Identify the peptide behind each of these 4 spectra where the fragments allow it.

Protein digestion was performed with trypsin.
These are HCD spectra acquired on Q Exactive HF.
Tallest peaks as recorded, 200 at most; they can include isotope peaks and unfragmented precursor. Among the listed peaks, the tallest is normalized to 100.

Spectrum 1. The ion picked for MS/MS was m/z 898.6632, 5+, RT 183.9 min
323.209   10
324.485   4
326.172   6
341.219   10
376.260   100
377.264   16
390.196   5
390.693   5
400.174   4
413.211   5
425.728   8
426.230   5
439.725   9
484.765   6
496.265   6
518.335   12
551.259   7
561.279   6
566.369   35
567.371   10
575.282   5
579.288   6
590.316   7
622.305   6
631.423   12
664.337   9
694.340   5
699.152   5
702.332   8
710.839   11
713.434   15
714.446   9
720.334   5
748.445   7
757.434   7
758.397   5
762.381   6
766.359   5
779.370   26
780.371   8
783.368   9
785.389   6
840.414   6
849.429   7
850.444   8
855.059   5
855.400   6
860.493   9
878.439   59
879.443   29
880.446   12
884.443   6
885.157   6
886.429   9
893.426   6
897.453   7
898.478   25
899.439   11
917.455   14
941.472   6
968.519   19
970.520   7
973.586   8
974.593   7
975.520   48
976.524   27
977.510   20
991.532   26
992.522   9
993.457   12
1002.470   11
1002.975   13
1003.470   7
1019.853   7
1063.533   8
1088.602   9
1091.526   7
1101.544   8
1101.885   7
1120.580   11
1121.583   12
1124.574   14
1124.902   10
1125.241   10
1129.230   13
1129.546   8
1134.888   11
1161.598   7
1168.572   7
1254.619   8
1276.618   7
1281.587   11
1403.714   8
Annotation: no assignments
Match: no peptide assigned

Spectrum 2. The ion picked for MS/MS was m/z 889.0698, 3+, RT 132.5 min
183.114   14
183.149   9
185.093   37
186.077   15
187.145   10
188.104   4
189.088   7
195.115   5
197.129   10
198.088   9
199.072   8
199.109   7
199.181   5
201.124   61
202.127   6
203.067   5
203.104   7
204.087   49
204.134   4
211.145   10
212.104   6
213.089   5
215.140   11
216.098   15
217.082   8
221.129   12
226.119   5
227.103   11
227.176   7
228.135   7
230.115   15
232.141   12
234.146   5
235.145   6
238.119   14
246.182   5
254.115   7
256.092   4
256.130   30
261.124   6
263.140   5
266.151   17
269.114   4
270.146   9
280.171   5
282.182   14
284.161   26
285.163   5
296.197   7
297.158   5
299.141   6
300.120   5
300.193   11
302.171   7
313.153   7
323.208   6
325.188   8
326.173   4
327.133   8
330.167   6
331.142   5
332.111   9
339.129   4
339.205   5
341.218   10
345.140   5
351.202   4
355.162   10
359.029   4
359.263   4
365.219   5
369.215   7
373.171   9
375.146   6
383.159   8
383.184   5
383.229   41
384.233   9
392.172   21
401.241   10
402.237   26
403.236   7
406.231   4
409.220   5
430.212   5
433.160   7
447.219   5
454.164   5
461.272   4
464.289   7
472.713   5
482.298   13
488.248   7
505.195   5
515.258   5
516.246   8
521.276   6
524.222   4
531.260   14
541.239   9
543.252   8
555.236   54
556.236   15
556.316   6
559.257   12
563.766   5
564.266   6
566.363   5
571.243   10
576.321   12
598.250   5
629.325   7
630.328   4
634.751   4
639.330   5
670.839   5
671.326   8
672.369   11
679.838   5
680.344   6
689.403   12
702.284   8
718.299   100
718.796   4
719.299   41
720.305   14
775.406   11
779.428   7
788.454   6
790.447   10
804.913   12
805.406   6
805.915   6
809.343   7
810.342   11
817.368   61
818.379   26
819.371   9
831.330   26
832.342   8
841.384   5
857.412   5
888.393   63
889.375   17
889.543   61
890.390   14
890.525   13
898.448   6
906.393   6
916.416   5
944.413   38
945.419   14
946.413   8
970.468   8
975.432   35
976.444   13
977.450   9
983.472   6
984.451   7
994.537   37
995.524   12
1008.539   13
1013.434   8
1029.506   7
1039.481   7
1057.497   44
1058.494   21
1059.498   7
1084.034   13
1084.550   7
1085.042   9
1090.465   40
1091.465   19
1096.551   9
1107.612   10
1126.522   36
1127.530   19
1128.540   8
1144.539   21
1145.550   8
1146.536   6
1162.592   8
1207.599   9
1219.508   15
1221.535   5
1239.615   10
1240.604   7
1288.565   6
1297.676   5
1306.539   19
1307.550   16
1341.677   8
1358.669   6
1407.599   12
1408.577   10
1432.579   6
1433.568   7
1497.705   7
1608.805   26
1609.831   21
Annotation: 718.299 y5, 817.368 y6, 555.236 y4, 1057.497 b10, 719.299 y5 M+1, 1090.465 y9, 944.413 b9, 1126.522 b11-H2O, 975.432 y8, 831.330 b8, 284.161 int. SLT-H2O, 818.379 y6 M+1, 392.172 y3, 1058.494 b10 M+1, 1144.539 b11, 1127.530 b11-H2O M+1, 1091.465 y9 M+1, 1306.539 y11, 1307.550 y11 M+1, 556.236 y4 M+1, 1219.508 y10, 720.305 y5 M+2, 945.419 b9 M+1, 976.444 y8 M+1, 232.141 y2, 1407.599 y12, 571.243 b6, 1239.615 b12-H2O, 332.111 int. SED, 373.171 int. DSAV, 977.450 y8 M+2, 702.284 b7, 1145.550 b11 M+1, 1128.540 b11-H2O M+2, 543.252 a6, 1059.498 b10 M+2, 433.160 int. TSED, 1039.481 b10-H2O, 302.171 int. SLT, 1029.506 a10, 564.266 b11-H2O++ M+1, 1358.669 b13, 680.344 b13++ M+1, 375.146 y3-NH3, 563.766 b11-H2O++, 916.416 a9, 679.838 b13++, 285.163 int. SLT-H2O M+1, 345.140 b4-H2O, 472.713 b9++
Match: SSSTAHMELLSLTSEDSAVYYC(cam)GR isolated at M+1
Confidence: 99%
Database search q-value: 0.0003

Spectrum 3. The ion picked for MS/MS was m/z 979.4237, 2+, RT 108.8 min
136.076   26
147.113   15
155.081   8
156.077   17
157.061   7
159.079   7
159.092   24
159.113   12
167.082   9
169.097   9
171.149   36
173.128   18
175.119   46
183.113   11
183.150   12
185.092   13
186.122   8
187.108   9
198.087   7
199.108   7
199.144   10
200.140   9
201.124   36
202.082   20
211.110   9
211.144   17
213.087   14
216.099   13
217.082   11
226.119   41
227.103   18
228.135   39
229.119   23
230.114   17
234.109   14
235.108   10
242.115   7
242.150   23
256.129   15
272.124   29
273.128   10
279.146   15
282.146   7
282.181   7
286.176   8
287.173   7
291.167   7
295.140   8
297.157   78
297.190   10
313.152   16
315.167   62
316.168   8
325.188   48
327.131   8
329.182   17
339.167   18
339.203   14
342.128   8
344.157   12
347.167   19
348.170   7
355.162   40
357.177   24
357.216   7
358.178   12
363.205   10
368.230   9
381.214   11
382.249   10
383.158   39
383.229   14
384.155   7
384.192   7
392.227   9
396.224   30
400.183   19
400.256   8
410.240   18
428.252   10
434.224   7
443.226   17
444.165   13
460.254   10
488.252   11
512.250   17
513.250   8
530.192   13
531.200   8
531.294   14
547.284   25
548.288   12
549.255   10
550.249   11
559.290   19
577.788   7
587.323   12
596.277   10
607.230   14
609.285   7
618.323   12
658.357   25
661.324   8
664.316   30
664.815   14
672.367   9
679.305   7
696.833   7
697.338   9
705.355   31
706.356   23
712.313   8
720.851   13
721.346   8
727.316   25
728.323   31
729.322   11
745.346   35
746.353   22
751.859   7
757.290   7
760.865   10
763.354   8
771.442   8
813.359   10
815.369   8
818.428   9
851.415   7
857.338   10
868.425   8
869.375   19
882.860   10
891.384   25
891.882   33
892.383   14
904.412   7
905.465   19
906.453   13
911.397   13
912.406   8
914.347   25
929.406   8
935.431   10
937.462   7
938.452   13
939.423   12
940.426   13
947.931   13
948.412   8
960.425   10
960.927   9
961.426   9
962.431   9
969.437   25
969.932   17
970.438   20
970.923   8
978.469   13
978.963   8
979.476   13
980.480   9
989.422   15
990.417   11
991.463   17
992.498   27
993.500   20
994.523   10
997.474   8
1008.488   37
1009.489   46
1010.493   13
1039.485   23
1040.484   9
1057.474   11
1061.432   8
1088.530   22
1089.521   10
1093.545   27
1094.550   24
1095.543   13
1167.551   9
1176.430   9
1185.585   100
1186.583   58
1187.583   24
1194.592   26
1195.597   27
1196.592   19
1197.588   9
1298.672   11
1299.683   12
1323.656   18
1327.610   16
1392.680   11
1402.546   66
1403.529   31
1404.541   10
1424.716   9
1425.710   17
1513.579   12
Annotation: 297.157 b3-H2O, 1402.546 y11, 315.167 b3, 228.135 b2, 136.076 imm(Y), 914.347 y7, 410.240 b4-H2O, 156.077 y1, 607.230 y4, 444.165 y3, 1513.579 y12-NH3, 428.252 b4, 211.110 b2-NH3, 200.140 a2, 316.168 b3 M+1, 400.256 a4, 287.173 a3, 757.290 y12-NH3++
Match: INSLQPEDFGSYYC(cam)QH
Confidence: 90%
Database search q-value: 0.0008 | Specificity: one end was not made by the enzyme

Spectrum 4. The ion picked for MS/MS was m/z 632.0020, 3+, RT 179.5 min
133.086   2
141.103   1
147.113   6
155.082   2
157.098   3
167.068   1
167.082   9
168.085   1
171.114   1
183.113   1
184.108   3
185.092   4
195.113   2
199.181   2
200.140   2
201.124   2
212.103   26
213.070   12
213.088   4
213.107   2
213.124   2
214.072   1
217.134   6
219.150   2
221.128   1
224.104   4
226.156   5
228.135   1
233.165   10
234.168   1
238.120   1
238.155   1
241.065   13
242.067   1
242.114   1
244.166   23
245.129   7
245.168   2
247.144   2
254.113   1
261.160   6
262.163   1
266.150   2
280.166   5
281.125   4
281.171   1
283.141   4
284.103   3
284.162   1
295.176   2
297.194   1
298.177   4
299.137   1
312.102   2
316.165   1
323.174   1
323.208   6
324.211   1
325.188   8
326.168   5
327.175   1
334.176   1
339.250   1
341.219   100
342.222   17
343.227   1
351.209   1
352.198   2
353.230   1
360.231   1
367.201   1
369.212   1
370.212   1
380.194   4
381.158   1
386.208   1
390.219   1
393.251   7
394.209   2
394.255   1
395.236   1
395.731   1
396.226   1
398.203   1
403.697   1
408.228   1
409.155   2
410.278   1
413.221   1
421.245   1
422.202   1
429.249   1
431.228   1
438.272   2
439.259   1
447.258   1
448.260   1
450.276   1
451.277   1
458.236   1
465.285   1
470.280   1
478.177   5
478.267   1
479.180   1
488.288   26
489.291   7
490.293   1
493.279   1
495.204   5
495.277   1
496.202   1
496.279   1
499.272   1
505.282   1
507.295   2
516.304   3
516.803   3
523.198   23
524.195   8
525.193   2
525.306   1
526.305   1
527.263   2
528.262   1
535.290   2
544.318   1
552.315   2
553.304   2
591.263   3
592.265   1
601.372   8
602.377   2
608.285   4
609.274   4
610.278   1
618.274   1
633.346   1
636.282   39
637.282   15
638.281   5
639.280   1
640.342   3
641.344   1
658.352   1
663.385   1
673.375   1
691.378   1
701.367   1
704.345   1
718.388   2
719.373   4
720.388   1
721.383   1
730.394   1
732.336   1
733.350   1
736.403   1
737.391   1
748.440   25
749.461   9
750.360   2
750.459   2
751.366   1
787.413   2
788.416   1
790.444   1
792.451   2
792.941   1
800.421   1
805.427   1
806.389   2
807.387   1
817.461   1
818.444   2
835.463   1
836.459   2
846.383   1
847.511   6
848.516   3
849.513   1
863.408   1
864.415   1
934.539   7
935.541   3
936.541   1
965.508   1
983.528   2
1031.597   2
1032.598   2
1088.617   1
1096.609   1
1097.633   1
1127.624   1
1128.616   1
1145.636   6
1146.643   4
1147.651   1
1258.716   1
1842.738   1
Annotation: 341.219 y3, 636.282 b6, 212.103 int. PN, 488.288 y4, 748.440 y6, 523.198 b5, 244.166 y2, 342.222 y3 M+1, 637.282 b6 M+1, 241.065 b2, 213.070 a2, 233.165 int. FI-CO, 167.082 int. PS-H2O, 601.372 y5, 325.188 int. PNL, 934.539 y8, 489.291 y4 M+1, 245.129 int. FP, 261.160 int. FI, 147.113 y1, 847.511 y7, 1145.636 y11, 217.134 int. FP-CO, 323.208 y3-H2O, 638.281 b6 M+2, 226.156 y2-H2O, 495.204 a5, 608.285 a6, 185.092 int. PS, 283.141 int. APN, 224.104 int. GPS-H2O, 1146.643 y11 M+1, 380.194 int. PAPN, 935.541 y8 M+1, 516.304 y9++, 848.516 y7 M+1, 284.103 a3, 184.108 int. PN-CO, 157.098 int. PS-CO, 516.803 y9++ M+1, 602.377 y5 M+1, 1031.597 y9, 552.315 int. PNLLGG, 245.168 y2 M+1, 312.102 b3, 195.113 int. PP, 806.389 b8, 1032.598 y9 M+1, 409.155 b4, 219.150 int. VF-CO, 213.107 int. PN M+1, 266.150 int. PAP, 247.144 int. VF, 438.272 int. PNLL, 507.295 y9-H2O++, 200.140 int. NL-CO, 155.082 int. GP, 396.226 int. APNL, 493.279 int. PAPNL, 284.162 int. PSV, 242.067 b2 M+1, 863.408 b9, 242.114 int. GPS, 691.378 int. PSVFIF, 228.135 int. NL, 360.231 int. VFI, 732.336 b7-NH3, 936.541 y8 M+2, 470.280 y4-H2O, 431.228 int. PSVF, 1127.624 y11-H2O, 343.227 y3 M+2, 490.293 y4 M+2, 381.158 a4, 299.137 int. GGPS, 1258.716 y12, 316.165 int. SVF-H2O, 234.168 int. FI-CO M+1, 262.163 int. FI M+1, 807.387 b8 M+1, 324.211 y3-H2O M+1, 618.274 b6-H2O, 447.258 int. SVFI, 1088.617 y10, 334.176 int. SVF, 864.415 b9 M+1, 639.280 b6 M+3, 408.228 int. FIF, 505.282 int. FIFP, 1147.651 y11 M+2, 846.383 b9-NH3, 171.114 y3++, 168.085 int. PS-H2O M+1, 849.513 y7 M+2, 544.318 int. PSVFI
Match: C(pyrocam)PAPNLLGGPSVFIFPPK
Confidence: 75%